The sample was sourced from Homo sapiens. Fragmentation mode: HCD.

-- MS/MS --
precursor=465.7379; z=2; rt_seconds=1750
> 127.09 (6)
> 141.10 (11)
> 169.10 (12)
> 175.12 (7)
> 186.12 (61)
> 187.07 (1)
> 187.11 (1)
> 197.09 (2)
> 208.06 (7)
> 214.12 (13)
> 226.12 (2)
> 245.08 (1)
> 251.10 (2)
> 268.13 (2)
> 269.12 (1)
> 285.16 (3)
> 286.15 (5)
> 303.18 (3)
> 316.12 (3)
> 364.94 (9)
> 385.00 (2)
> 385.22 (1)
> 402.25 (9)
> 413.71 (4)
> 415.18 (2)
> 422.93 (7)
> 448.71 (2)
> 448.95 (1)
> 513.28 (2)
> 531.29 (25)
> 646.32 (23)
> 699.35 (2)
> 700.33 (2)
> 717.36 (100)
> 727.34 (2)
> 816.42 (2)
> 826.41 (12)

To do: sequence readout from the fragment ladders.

Given a precursor m/z of 465.7379 and a charge of 2+, the neutral mass equals 929.461 Da.

y-ion ladder, read starting at the C-terminus, from H2O plus a proton (19.018):
y1 175.12: +156.10 = R
y2 303.18: +128.06 = Q
y3 402.25: +99.07 = V
y4 531.29: +129.04 = E
y5 646.32: +115.03 = D
y6 717.36: +71.04 = A
y7 816.42: +99.06 = V
From the end of the y ladder to the whole peptide (MH+): 114.05 = N

b ions: N-terminus first, starting mass one proton (1.007):
b2 214.12: +213.11 = possibly G + R, or N + V (order not shown)
b3 285.16: +71.04 = A

Peptide matched to the spectrum: NVADEVQR, computed mass 929.457 Da.

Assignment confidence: 0.99
Assignments: y1 +R 175.12; y2 +Q 303.18; y3 +V 402.25; y4 +E 531.29; y5 +D 646.32; y6 +A 717.36; y7 +V 816.42; b2 +NV 214.12; b3 +A 285.16; y2-NH3 286.15; y3-NH3 385.22; y4-H2O 513.28; y6-H2O 699.35; y6-NH3 700.33; b2-NH3 197.09; b3-NH3 268.13; a2 186.12; internal-AD 187.07; internal-DE 245.08; internal-ADE 316.12; internal-VADE 415.18